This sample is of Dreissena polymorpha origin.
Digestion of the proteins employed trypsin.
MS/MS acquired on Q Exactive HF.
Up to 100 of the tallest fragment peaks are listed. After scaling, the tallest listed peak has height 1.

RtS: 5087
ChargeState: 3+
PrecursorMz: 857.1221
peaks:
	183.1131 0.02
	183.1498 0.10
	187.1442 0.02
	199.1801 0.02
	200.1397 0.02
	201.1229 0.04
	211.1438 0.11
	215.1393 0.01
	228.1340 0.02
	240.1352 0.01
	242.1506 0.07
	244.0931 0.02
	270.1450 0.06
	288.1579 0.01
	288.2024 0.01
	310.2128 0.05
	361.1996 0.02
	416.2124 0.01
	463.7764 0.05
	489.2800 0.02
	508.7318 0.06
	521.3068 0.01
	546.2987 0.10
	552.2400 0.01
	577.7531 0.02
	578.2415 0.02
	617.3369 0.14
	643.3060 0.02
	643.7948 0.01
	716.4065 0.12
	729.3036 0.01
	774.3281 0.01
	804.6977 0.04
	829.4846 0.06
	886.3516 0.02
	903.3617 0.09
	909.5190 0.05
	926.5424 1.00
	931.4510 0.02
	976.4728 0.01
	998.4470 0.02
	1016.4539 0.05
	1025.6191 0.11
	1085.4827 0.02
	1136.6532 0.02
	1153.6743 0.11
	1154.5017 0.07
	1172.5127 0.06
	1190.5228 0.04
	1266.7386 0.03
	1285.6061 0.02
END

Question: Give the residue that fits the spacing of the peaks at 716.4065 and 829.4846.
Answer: Measured gap 113.0781 versus residue mass 113.0841: a match to leucine or isoleucine (L/I).

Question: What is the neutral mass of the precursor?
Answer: Result 2568.344 Da; calc: (m/z − 1.00728) × 3.

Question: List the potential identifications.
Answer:
* TSVQDQDELSSLLQVPLVAGTVNR (prob. 0.98)

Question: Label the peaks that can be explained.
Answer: 183.1131 [int LS-H2O], 183.1498 [int PL-CO], 200.1397 [int VQ-CO], 201.1229 [int LS], 211.1438 [int PL], 228.1340 [int VQ], 242.1506 [int LQ], 244.0931 [int QD], 270.1450 [b3-H2O], 288.1579 [b3], 310.2128 [int VPL], 416.2124 [b4], 463.7764 [y9++], 489.2800 [y4], 546.2987 [y5], 617.3369 [y6], 716.4065 [y7], 774.3281 [b7], 829.4846 [y8], 886.3516 [b8-NH3], 903.3617 [b8], 909.5190 [y9-NH3], 926.5424 [y9], 998.4470 [b9-H2O], 1016.4539 [b9], 1025.6191 [y10], 1085.4827 [b10-H2O], 1136.6532 [y11-NH3], 1153.6743 [y11], 1172.5127 [b11-H2O], 1190.5228 [b11], 1266.7386 [y12], 1285.6061 [b12-H2O]

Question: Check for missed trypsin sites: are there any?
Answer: Zero.

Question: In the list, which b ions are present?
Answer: b3, b4, b7, b8, b9 and b11.

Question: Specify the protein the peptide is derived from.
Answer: Eukaryotic translation initiation factor 6 (EIF6, A0A9D4EBS8), residues 165 to 188.